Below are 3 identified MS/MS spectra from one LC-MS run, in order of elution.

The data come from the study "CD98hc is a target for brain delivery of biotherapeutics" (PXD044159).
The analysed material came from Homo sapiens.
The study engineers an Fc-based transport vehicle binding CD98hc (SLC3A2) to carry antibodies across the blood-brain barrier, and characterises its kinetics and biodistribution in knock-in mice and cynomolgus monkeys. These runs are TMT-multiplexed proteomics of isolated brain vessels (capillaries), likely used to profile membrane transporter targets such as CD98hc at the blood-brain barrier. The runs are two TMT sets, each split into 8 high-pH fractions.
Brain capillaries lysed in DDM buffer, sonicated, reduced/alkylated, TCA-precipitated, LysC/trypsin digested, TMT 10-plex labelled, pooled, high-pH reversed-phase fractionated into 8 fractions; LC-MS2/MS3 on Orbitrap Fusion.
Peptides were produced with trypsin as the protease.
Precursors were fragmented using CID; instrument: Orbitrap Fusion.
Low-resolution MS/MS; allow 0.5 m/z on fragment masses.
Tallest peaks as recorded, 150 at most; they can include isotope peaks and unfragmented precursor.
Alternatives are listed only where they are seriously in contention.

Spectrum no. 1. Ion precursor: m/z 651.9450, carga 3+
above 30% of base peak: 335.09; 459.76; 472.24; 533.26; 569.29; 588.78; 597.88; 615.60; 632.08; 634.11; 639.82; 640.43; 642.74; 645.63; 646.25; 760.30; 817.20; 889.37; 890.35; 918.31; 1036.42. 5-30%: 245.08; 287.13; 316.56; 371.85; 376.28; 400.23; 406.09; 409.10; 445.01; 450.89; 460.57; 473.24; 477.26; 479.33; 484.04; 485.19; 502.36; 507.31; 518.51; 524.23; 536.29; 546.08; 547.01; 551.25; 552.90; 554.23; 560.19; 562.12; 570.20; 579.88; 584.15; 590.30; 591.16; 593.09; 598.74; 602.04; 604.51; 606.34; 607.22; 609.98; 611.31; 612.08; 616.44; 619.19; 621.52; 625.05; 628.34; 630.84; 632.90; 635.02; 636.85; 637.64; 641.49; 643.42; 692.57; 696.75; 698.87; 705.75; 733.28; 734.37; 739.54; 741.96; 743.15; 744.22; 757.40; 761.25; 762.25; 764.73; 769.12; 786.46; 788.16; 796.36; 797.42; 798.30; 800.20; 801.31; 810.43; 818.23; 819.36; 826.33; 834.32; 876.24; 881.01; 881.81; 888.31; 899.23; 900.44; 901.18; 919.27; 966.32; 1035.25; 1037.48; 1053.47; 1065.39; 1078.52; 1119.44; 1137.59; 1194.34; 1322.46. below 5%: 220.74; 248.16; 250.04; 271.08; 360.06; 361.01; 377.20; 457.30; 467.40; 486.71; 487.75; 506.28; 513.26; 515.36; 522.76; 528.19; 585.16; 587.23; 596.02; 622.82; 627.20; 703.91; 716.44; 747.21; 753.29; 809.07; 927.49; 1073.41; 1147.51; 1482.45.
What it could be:
* [TMT6plex]-GPTC[Carbamidomethyl]N[Deamidated]EFTGQC[Carbamidomethyl]HC[Carbamidomethyl]R (95%)
What each peak is:
ion	m/z
y5 or b5	760.30
b6	889.37
y6	817.20
y9^2 or b9^2	597.88
y7	918.31
y4	632.08
b7	1036.42
y2	335.09
y3	472.24
y8^2	533.26
b8^2	569.29
y7^2	459.76
b9-18^2 or y9-18^2	588.78
y6^2	409.10
y7+i	919.27
b3	485.19
b12^2	810.43
y6+i	818.23
y8	1065.39
y6-17	800.20
b8	1137.59
b8-18^2	560.19
y8-18^2 or y12^3	524.23
y4^2	316.56
y4+i	632.90
b10	1322.46
b8-18	1119.44
b7+i	1037.48
y13^2	834.32
y3+i	473.24
b1	287.13
a3	457.30

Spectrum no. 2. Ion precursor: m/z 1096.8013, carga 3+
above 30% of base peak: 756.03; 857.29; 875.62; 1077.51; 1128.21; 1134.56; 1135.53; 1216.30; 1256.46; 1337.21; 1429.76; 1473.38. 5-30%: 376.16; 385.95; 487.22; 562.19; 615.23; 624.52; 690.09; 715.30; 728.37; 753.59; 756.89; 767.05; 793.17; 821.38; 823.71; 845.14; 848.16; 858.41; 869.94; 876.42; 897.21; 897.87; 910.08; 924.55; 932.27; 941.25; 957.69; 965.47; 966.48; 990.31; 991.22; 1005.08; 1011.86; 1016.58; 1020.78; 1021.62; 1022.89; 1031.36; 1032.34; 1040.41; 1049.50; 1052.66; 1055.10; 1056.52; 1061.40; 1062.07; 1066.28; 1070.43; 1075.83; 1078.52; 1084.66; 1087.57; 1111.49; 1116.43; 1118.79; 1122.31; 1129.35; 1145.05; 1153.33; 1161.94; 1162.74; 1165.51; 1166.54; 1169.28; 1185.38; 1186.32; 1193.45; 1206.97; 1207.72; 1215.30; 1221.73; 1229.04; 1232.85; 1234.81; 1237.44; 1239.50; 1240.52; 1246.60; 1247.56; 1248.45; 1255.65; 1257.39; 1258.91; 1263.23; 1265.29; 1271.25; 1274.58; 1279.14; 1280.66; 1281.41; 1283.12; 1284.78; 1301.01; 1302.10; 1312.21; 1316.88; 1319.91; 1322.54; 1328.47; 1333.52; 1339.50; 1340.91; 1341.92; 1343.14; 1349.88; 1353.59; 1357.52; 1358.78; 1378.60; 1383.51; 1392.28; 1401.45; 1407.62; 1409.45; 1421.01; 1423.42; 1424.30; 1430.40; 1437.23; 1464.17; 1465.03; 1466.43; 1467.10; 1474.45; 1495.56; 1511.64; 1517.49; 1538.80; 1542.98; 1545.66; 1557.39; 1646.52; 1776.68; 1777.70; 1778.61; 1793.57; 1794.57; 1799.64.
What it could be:
* [TMT6plex]-C[Carbamidomethyl]SSDGDNYGATC[Carbamidomethyl]EFSC[Carbamidomethyl]IGGYELQGSPAR with an M+1 precursor (95%)
What each peak is:
ion	m/z
y11	1134.56
b25^2	1473.38
y10	1077.51
b10	1256.46
b22^2	1337.21
b24^2	1429.76
b20^2	1216.30
y11+i	1135.53
y8	857.29
y10+i	1078.52
b21^2	1280.66
b11	1357.52
y7	728.37
b25-18^2	1464.17
y5	487.22
y6	615.23
b16^2	1020.78
b10+i	1257.39
b13	1646.52
b14+i	1794.57
y12	1247.56
b27^2	1557.39
b11-18	1339.50
b14	1793.57
b9	1185.38
b12	1517.49
y21^2	1161.94
y13	1407.62
y12+i	1248.45
b9+i	1186.32
y18^2	1016.58
y15^2	821.38

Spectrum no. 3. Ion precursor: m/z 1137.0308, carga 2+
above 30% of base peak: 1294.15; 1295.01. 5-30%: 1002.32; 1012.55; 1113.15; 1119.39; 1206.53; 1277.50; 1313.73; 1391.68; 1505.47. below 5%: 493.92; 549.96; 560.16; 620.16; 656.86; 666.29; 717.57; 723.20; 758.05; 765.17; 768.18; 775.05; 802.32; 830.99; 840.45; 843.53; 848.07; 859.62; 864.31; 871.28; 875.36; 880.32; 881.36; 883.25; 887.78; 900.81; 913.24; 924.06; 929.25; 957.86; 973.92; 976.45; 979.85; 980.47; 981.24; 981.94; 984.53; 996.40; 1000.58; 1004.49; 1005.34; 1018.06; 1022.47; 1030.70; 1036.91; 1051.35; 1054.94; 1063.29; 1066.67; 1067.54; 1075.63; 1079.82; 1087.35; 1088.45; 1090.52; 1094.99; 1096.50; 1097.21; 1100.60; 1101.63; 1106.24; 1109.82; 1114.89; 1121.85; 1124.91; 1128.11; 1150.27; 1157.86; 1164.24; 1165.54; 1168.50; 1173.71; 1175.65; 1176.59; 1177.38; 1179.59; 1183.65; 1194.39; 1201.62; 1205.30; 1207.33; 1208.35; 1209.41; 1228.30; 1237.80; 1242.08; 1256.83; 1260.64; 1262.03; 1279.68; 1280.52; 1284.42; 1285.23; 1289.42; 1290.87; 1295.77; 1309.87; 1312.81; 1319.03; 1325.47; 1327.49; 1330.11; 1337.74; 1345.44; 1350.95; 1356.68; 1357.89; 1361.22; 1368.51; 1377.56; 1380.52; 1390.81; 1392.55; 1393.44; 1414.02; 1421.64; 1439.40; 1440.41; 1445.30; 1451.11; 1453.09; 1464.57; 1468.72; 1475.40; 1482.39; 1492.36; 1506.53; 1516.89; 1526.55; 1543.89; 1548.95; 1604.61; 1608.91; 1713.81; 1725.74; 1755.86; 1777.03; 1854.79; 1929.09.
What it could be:
* FGDVLHVIDASDEEWWQAR (85%)
What each peak is:
ion	m/z
y12	1505.47
y8	1119.39
y10	1277.50
y9	1206.53
y13	1604.61
b9	996.40
b10	1067.54
b8	881.36
y12+i	1506.53
y9+i	1207.33